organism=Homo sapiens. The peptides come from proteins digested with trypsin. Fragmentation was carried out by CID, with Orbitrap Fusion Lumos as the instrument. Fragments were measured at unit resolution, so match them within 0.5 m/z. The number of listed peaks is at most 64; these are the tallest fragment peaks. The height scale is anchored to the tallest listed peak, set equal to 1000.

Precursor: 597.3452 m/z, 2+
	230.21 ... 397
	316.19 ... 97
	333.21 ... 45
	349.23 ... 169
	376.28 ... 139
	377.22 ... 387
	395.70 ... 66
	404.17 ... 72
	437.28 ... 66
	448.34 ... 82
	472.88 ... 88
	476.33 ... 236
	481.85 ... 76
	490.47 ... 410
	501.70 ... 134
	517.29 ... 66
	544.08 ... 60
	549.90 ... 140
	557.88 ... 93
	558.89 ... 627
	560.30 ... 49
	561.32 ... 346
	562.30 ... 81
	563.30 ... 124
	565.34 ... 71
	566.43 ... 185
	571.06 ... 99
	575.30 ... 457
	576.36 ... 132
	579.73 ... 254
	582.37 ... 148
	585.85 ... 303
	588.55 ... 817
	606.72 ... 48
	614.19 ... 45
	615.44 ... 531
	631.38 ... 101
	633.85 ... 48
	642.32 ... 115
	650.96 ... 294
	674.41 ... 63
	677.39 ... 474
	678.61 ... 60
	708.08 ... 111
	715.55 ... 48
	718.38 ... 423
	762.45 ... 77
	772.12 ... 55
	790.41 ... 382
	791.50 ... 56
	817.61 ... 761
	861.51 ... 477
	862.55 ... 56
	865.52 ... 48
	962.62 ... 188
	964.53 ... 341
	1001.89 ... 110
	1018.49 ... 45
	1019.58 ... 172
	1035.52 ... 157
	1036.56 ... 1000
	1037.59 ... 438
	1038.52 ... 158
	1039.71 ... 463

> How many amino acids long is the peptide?
Peptide length = 9 residues.

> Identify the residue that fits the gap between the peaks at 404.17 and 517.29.
A difference of 113.12 is observed; it matches leucine or isoleucine (L/I), residue mass 113.08.

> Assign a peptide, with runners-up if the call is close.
{"(+229.16)-FVSNLATGR": 0.99}

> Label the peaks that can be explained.
y3-NH3 or y6++: 316.19
y3: 333.21
a1: 349.23
b1: 377.22
y4: 404.17
a2: 448.34
b2: 476.33
y5: 517.29
b3: 563.30
prec-H2O++: 588.55
y6: 631.38
b4: 677.39
y7: 718.38
a5: 762.45
b5: 790.41
b5 isotope: 791.50
y8: 817.61
b6: 861.51
b6 isotope: 862.55
b7: 962.62
b8: 1019.58

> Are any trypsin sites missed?
Count: 0.

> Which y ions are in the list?
y3, y4, y5, y6, y7 and y8.